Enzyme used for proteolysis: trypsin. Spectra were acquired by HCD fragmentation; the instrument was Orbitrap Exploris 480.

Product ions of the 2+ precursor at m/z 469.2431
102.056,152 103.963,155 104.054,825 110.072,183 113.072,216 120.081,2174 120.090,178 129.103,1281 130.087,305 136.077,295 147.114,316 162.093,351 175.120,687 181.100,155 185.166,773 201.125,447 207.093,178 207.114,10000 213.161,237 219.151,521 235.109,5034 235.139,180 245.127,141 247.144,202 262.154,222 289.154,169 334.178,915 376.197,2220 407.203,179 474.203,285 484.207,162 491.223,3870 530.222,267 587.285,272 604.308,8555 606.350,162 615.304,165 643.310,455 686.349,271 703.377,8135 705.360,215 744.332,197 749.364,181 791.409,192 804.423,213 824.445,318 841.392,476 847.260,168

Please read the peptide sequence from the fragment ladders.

Charge 2+ and m/z 469.2431 put the neutral mass of the precursor at 936.472 Da.

We read the y series from the C-terminus, starting from water plus a proton (19.018):
y1 175.120: +156.102 = R
y2 262.154: +87.034 = S
y3 376.197: +114.043 = N
y4 491.223: +115.026 = D
y5 604.308: +113.085 = L/I
y6 703.377: +99.069 = V
From the last y ion to the intact peptide (MH+): 234.10 = possibly A + Y, or F + S, or H + P

b series, reading in from the N-terminus, initial value a proton (1.007):
b2 235.109: +234.102 = possibly A + Y, or F + S, or H + P
b3 334.178: +99.069 = V

Together the steps give {234.102}VLDNSR, with each open stretch written as its mass. Leu and Ile weigh the same, so both are written L.

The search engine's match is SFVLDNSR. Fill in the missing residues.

- SF: calculated 234.100, observed 234.102
Peptide mass: 936.466 Da (calculated).

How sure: 0.99
Ion assignments: 120.08 = imm. F, 175.12 = y1, 185.17 = internal-VL-CO, 207.11 = a2, 213.16 = internal-VL, 219.15 = internal-FV-CO, 235.11 = b2, 245.13 = y2-NH3, 247.14 = internal-FV, 262.15 = y2, 334.18 = b3, 376.20 = y3, 491.22 = y4, 587.29 = y5-NH3, 604.31 = y5, 686.35 = y6-NH3, 703.38 = y6